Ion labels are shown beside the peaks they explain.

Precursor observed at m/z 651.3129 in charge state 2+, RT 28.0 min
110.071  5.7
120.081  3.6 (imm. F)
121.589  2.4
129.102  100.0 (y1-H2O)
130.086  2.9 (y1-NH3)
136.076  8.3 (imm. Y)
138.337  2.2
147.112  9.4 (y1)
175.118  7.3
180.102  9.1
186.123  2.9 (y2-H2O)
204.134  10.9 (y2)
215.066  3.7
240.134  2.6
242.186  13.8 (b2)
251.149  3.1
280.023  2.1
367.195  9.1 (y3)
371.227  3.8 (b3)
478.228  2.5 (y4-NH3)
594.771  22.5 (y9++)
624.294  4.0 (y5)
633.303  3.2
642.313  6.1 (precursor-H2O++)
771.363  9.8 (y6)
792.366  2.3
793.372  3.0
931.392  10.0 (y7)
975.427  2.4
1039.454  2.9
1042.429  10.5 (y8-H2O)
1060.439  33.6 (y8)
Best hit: LKEC(+57.02)FEQYGK
Confidence: 0.99
Calculated monoisotopic mass: 1300.6122 Da | Mass error: -0.7 ppm | Backbone bonds with an ion: 8 of 9 | Residues the ladder does not order: E6-Q7

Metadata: Species: Nasonia vitripennis. Protease: trypsin. Instrument = Q Exactive HF.